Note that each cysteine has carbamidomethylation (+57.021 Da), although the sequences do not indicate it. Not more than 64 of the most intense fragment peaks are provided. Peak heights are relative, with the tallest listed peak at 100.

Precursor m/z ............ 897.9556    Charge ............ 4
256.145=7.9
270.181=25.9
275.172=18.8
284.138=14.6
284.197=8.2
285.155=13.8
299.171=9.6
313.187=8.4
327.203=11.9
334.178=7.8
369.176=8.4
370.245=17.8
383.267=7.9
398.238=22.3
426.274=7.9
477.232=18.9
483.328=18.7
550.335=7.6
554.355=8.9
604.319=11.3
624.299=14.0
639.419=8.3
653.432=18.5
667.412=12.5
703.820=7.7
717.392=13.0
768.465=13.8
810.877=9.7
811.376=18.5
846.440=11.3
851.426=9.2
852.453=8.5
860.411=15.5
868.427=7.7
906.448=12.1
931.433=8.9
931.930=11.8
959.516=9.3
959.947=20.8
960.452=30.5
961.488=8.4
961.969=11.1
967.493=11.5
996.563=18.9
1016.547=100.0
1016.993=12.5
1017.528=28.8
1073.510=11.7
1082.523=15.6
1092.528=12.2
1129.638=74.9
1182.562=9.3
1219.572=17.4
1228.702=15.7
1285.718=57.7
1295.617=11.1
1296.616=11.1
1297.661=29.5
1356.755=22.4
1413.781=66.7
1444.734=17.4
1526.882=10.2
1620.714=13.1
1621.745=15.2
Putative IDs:
* KAGIIAVDLDEGDFLIGAAVTDGQHDVMLFSDAGK	99%
Mods: none
Molecular formula: C158H250N40O53S
Error: +3.2 ppm
Intensity explained: 35%
Protein match: DNA gyrase subunit A (gyrA, Q1LQH7)
Location: 675-709
Species: Cupriavidus metallidurans
Residues the ladder does not order: K1-I4, A6-V7, L9-D10, E11-D13, T21-Q24, M28-L29, S31-D32, A33-K35
Ions assigned: 960.452: y19++ iso1, 1297.661: b13+, 959.947: y19++, 477.232: y5+, 996.563: b10+, 275.172: y3+, 483.328: b5+, 811.376: y15++ iso1, 653.432: b7+, 370.245: b4+, 1219.572: y11+, 1444.734: b14+, 1082.523: y10+, 860.411: y16++, 624.299: y6+, 768.465: b8+, 1620.714: y15+, 931.930: y18++ iso1, 967.493: y9+, 810.877: y15++, 299.171: internal GAAV, 931.433: y18++, 313.187: internal IGAA, 284.197: internal GII, 868.427: y8+
Apparently also in the isolation window: LGVIGAGVIGLELGSVWR, 2+, precursor 898.53. Ions: 270.181: b3+, 383.267: b4+, 604.319: y5+, 667.412: b8+, 1016.547: y9+, 1129.638: y10+, 1228.702: y11+, 1285.718: y12+, 1413.781: y14+

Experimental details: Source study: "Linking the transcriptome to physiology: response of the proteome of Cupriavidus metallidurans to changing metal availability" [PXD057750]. Derived from Cupriavidus metallidurans CH34. The sample: medium: Tris-buffered mineral salt medium with sodium gluconate. Protease for the digest: trypsin. Mass spectrometer: Orbitrap Exploris 480. Fragmentation method: HCD.